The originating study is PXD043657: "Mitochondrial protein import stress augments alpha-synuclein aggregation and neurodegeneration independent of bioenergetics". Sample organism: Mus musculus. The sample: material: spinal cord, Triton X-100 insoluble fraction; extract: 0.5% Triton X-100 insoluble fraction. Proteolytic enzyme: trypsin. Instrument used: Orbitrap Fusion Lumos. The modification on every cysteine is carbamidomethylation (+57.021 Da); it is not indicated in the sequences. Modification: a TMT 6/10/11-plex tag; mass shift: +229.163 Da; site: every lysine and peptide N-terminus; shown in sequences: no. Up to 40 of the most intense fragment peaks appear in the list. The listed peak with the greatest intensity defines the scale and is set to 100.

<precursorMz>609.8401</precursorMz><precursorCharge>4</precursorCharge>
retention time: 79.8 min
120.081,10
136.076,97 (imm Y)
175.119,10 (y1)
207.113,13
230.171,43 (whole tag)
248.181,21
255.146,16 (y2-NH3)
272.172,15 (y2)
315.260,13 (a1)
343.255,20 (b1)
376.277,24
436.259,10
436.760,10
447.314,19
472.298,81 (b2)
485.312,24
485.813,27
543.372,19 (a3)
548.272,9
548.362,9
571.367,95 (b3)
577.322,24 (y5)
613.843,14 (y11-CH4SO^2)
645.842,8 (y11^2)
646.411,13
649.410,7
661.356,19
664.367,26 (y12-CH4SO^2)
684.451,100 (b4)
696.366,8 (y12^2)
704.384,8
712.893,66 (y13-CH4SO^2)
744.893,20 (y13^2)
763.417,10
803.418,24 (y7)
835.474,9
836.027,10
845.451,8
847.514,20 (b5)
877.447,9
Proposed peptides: {"IEVLYTPTAM[Oxidation]IRPEPAHPR": 0.99}
Error: +4.7 ppm; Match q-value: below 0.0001; From protein: Cell adhesion molecule 3 (Cadm3, Q99N28); Residues: 225-243; Species: Mus musculus; Precursor neutral mass: 2435.331 Da